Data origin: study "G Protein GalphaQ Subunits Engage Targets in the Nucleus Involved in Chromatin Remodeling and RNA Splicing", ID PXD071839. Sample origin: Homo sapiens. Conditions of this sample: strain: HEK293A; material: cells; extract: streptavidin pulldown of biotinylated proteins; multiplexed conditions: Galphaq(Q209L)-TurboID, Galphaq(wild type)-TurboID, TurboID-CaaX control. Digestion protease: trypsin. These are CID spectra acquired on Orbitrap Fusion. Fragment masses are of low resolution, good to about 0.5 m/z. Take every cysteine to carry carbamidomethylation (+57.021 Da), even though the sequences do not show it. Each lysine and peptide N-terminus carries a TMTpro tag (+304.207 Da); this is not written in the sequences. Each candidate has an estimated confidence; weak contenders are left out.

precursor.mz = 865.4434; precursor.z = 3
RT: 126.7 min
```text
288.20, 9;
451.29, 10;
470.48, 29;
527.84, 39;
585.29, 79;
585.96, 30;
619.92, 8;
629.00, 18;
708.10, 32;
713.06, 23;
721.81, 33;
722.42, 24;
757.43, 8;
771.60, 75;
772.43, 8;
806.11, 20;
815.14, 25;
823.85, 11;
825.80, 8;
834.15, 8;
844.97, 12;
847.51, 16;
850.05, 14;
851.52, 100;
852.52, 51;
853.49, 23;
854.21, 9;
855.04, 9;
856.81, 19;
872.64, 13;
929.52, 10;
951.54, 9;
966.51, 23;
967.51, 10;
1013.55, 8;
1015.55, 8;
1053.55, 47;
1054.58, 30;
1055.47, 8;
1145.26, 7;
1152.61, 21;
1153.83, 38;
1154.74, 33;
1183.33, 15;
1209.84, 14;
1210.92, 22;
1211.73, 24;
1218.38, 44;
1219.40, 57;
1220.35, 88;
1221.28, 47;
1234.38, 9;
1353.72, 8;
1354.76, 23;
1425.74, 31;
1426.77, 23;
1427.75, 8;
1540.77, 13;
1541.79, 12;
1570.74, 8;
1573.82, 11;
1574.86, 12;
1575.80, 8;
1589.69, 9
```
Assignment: KSDDDSWVSN(deam)GTYLELR, probability 98%
Mods: deamidation on N10 | Mass error: -2.8 ppm | Bond coverage: 12 of 16 | Taxon: Homo sapiens | Residues whose order the peaks leave open: S2-D3, G11-T12, Y13-E15
Annotation:
ion	m/z
y2	288.20
y7	851.52
y8	966.51
y9	1053.55
y10	1152.61
y12	1425.74
y13	1540.77
y16++	929.52
b3++	470.48
b5++	585.29
b6++	629.00
b7++	721.81
b8++	771.60
b9++	815.14
b10++	872.64
b12++	951.54
b15++	1153.83
b16++	1210.92
b9-H2O++	806.11
b15-H2O++	1145.26
y7 M+1	852.52
y8 M+1	967.51
y12 M+1	1426.77